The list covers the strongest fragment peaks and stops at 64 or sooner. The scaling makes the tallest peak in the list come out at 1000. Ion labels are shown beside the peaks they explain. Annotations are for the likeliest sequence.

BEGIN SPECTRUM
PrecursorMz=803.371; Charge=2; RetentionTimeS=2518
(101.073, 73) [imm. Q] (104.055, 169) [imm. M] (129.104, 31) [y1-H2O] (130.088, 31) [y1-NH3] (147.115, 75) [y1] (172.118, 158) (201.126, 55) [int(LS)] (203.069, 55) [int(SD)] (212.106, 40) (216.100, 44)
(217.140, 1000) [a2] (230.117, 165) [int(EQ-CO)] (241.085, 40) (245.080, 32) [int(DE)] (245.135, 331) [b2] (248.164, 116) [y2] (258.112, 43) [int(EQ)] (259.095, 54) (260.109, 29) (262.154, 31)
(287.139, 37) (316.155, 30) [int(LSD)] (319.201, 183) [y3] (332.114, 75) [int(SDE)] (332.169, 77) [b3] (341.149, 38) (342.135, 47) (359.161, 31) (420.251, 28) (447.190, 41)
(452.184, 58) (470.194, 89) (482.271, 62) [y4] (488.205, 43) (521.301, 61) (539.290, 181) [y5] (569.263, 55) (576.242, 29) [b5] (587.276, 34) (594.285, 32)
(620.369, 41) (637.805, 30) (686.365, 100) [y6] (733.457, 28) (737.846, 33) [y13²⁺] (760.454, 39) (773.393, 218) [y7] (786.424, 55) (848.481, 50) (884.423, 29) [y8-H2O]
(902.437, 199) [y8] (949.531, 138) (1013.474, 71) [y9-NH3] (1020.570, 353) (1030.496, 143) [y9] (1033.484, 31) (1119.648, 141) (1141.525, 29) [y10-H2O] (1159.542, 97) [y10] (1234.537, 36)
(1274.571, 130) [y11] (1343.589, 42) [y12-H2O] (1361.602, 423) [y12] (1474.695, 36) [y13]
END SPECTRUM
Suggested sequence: MLSDEQESFGYATK (99%)
Modified residues: none
Theoretical neutral mass: 1604.7028 Da
Intensity explained: 69%
Backbone bonds with an ion: 13 of 13
Measured neutral mass: 1604.727 Da
Order taken from the database: none

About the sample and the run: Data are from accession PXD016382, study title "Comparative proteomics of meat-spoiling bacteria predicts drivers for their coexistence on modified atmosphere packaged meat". Experimental condition: material: bacterial cells; medium: meat simulation medium; time: exponential growth phase. enzyme=trypsin. Instrument and fragmentation method: Q Exactive HF-X, HCD.